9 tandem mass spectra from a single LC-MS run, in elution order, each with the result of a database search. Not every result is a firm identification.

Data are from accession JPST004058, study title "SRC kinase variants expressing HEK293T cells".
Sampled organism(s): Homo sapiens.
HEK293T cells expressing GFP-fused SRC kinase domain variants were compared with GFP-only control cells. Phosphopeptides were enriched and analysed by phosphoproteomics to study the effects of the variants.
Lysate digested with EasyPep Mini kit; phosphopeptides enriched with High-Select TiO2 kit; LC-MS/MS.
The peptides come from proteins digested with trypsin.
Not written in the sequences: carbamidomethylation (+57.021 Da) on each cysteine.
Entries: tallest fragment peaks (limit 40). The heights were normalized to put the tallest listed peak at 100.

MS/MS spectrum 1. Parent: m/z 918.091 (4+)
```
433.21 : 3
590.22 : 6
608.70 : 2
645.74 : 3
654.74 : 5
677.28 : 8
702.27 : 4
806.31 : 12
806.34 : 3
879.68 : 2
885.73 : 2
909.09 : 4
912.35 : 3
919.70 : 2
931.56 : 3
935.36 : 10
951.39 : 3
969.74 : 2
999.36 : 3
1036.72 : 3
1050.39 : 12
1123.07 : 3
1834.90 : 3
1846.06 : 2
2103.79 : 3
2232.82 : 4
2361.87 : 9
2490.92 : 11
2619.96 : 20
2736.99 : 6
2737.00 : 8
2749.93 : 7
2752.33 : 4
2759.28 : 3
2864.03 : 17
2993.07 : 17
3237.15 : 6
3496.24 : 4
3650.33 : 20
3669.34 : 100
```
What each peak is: 433.21 = y3 | 590.22 = y9++ | 645.74 = y10-H2O++ | 654.74 = y10++ | 677.28 = y5 | 806.31 = y6 | 935.36 = y7 | 1050.39 = y8 | 2103.79 = b18 | 2232.82 = b19 | 2361.87 = b20 | 2490.92 = b21 | 2619.96 = b22 | 2864.03 = b24 | 2993.07 = b25 | 3237.15 = b27 | 3669.34 = precursor
Plausible peptides:
  MHNLHGTKPPPS(+79.97)EGS(+79.97)DEEEEEEDEEDEEER, probability 0.30
  MHNLHGT(+79.97)KPPPSEGS(+79.97)DEEEEEEDEEDEEER, probability 0.30
  MHNLHGT(+79.97)KPPPS(+79.97)EGSDEEEEEEDEEDEEER, probability 0.30
Too few site-determining ions to place the modification firmly.

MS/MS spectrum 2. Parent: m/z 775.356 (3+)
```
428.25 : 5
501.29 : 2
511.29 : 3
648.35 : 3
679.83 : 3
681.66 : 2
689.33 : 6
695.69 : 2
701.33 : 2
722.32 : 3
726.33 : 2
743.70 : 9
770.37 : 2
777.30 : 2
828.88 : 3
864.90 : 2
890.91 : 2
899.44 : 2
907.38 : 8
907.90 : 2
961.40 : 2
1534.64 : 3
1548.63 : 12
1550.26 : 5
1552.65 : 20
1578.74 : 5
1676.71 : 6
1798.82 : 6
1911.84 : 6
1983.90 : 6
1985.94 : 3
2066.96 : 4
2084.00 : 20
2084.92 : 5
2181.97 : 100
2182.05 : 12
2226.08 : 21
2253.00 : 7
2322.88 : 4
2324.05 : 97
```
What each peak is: 428.25 = y4 | 511.29 = b6 | 648.35 = b7 | 679.83 = b12++ | 907.38 = y15++ | 1578.74 = y14-H3PO4 | 1676.71 = y14 | 1798.82 = b17-H3PO4 | 1983.90 = y17 | 2084.00 = y19-H3PO4 | 2084.92 = y18 | 2181.97 = y19 | 2253.00 = y20 | 2324.05 = precursor
Plausible peptides:
  AAPTAVHPVRDY(+79.97)AAQTS(+79.97)PSPK, probability 0.75
  AAPTAVHPVRDY(+79.97)AAQT(+79.97)SPSPK, probability 0.10
  something else, probability 0.15
Too few site-determining ions to place the modification firmly.

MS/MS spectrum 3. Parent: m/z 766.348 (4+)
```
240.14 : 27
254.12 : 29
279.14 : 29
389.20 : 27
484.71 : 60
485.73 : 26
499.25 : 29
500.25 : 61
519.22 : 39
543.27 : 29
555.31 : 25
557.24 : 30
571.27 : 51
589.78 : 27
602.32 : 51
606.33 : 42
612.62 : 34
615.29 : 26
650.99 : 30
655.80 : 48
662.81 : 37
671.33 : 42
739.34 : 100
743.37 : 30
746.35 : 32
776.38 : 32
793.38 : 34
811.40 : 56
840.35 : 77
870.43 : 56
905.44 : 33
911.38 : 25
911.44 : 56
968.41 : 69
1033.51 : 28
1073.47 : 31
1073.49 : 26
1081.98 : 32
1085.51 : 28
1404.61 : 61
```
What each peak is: 484.71 = y10++ | 519.22 = y11-H2O++ | 543.27 = y13-H3PO4++ | 571.27 = b5 | 602.32 = y6 | 671.33 = y7-H3PO4 | 840.35 = y8 | 870.43 = y10-H3PO4 | 911.38 = y9 | 968.41 = y10 | 1073.47 = y23-NH3++ | 1081.98 = y23++ | 1085.51 = y13-H3PO4 | 1404.61 = y16-H2O
Plausible peptides:
  EELQANGSAPAADKEEPAAAGSGAAS(+79.97)PSAAEK, probability 0.90
Bonds covered: 6 of 31

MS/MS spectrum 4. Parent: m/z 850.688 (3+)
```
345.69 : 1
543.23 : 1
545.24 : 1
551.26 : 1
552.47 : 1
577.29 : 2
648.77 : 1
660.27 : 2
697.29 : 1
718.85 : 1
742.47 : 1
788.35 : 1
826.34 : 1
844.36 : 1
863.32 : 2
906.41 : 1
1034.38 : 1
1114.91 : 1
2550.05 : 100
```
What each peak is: 345.69 = y6++ | 543.23 = b9-NH3++ | 577.29 = y5 | 660.27 = y11++ | 2550.05 = precursor
Plausible peptides:
  REDEEESLNEVGY(+79.97)DDIGGCRK, probability 0.55
  something else, probability 0.45

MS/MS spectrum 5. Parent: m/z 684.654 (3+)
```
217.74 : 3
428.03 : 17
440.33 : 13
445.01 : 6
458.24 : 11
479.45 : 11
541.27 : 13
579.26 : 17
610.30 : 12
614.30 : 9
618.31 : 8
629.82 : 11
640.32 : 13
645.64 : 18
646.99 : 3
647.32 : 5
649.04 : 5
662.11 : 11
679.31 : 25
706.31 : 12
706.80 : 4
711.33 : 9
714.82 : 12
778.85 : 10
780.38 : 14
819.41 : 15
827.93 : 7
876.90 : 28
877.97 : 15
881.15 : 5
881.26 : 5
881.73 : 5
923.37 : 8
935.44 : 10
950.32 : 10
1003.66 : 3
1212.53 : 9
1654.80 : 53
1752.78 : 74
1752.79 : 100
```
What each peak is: 458.24 = y4 | 876.90 = y15++ | 1212.53 = y10 | 1654.80 = y15-H3PO4 | 1752.78 = y15
Plausible peptides:
  WLPVQESS(+79.97)TDDKKPGER, probability 0.30
  WLPVQESST(+79.97)DDKKPGER, probability 0.25
  WLPVQES(+79.97)STDDKKPGER, probability 0.05
  something else, probability 0.40
Too few site-determining ions to place the modification firmly.

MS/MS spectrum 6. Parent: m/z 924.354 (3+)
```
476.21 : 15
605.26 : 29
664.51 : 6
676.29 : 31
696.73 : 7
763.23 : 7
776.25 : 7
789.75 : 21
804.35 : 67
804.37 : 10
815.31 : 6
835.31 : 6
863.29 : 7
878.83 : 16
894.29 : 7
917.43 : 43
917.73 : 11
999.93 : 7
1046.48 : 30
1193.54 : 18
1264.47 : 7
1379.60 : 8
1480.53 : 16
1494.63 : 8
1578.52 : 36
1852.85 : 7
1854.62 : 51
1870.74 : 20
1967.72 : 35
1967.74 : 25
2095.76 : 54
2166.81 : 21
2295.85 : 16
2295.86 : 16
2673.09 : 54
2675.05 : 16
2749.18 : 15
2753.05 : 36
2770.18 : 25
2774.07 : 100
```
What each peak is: 476.21 = y4 | 605.26 = y5 | 676.29 = y6 | 696.73 = b13++ | 789.75 = b15++ | 804.35 = y7 | 863.29 = b16++ | 878.83 = b17-H3PO4++ | 917.43 = y8 | 1046.48 = y9 | 1193.54 = y10 | 1379.60 = y12 | 1480.53 = b15-H3PO4 | 1494.63 = y13 | 1578.52 = b15 | 1854.62 = b17 | 1967.72 = b18 | 2095.76 = b19 | 2166.81 = b20 | 2295.85 = b21
Plausible peptides:
  GAAS(+79.97)QARGS(+79.97)DSEDGEFEIQAEDDAR, probability 0.45
  GAAS(+79.97)QARGSDS(+79.97)EDGEFEIQAEDDAR, probability 0.30
  GAASQARGS(+79.97)DS(+79.97)EDGEFEIQAEDDAR, probability 0.15
Too few site-determining ions to place the modification firmly.

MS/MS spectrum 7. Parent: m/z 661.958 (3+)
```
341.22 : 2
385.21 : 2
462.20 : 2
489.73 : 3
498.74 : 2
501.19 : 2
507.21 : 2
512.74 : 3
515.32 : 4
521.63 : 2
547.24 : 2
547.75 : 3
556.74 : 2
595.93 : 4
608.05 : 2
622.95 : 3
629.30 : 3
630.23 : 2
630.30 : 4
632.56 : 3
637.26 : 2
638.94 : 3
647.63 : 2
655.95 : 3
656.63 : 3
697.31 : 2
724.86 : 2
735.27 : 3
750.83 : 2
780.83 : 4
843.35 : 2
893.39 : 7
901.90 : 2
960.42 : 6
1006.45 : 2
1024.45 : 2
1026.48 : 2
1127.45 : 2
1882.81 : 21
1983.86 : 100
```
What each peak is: 341.22 = int(QVL) | 501.19 = int(TY(+79.97)R) | 512.74 = b8++ | 515.32 = y4 | 547.24 = b9-H2O++ | 595.93 = y13+++ | 629.30 = precursor-H3PO4+++ | 655.95 = precursor-H2O+++ | 735.27 = b11++ | 893.39 = y13++ | 960.42 = y7 | 1006.45 = b8-H2O | 1024.45 = b8 | 1882.81 = y14 | 1983.86 = precursor
Plausible peptides:
  TPTY(+79.97)REPVSDY(+79.97)QVLR, probability 0.70
  TPTY(+79.97)REPVS(+79.97)DYQVLR, probability 0.15
  something else, probability 0.15
Too few site-determining ions to place the modification firmly.

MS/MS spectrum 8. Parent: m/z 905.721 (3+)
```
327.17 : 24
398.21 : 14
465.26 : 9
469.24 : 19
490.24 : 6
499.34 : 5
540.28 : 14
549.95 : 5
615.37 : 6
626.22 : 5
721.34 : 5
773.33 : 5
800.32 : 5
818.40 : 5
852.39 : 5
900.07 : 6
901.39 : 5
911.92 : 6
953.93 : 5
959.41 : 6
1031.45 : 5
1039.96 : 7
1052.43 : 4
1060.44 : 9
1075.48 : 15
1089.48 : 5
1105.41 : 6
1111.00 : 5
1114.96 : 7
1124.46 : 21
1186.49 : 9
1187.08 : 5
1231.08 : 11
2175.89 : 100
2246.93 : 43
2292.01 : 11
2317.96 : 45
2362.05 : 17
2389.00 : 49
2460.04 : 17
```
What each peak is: 398.21 = b5 | 469.24 = b6 | 499.34 = y4 | 540.28 = b7 | 901.39 = y15++ | 1114.96 = y20-H2O++ | 1186.49 = y22-NH3++ | 2175.89 = y19 | 2246.93 = y20 | 2317.96 = y21 | 2362.05 = y23-H3PO4 | 2389.00 = y22 | 2460.04 = y23
Plausible peptides:
  (+42.01)-AAAAAAAGDSDSWDADAFS(+79.97)VEDPVRK, probability 0.65
  (+42.01)-AAAAAAAGDSDS(+79.97)WDADAFSVEDPVRK, probability 0.20
  something else, probability 0.15
Too few site-determining ions to place the modification firmly.

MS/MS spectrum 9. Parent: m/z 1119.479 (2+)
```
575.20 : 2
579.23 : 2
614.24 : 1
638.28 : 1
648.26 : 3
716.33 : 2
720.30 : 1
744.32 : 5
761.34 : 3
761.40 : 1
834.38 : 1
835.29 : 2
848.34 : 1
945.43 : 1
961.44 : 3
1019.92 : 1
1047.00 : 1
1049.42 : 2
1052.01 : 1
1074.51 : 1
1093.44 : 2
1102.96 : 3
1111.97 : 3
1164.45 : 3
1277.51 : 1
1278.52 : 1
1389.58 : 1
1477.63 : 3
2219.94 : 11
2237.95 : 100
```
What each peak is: 648.26 = b6 | 744.32 = b7-NH3 | 761.34 = b7 | 835.29 = y6 | 961.44 = b9 | 1019.92 = y17++ | 1049.42 = y8 | 1074.51 = b10 | 1164.45 = y9 | 1277.51 = y10 | 1278.52 = y10 iso1 | 1477.63 = y12 | 2237.95 = precursor
Plausible peptides:
  QAFDDAIAELDTLNEDSY(+79.97)K, probability 0.80
  QAFDDAIAELDTLNEDS(+79.97)YK, probability 0.10
Too few site-determining ions to place the modification firmly.